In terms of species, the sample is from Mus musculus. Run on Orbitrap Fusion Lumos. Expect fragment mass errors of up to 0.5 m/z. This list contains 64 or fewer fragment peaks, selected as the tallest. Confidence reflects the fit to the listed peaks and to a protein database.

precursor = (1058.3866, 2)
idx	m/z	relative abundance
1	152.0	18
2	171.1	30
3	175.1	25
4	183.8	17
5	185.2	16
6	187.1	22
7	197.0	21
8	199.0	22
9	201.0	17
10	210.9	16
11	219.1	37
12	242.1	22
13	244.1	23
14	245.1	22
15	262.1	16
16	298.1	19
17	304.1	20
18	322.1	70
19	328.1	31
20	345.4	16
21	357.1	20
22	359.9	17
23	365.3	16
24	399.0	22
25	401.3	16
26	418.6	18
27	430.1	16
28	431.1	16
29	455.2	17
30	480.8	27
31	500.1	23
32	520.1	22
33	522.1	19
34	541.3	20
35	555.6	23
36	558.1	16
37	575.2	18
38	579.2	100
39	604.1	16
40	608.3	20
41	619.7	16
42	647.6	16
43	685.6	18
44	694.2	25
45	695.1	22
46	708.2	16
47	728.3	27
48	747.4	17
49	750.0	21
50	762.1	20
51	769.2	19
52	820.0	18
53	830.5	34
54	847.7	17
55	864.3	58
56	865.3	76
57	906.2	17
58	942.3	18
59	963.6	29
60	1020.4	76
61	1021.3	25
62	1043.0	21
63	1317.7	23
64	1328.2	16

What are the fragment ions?
* 175.1 = y1
* 219.1 = a2
* 304.1 = y2-H2O
* 322.1 = y2
* 579.2 = y4
* 694.2 = y5
* 708.2 = y12^2+
* 864.3 = y7
* 1020.4 = y9
* 1021.3 = y9 M+1

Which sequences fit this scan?
1. DMDDGS[Phospho]DS[Phospho]LGVGLDQEFR [near certain]

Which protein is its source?
Ubinuclein-1 (Ubn1, Q4G0F8), residues 331 to 348.

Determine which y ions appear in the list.
y1, y2, y4, y5, y7, y9 and y12.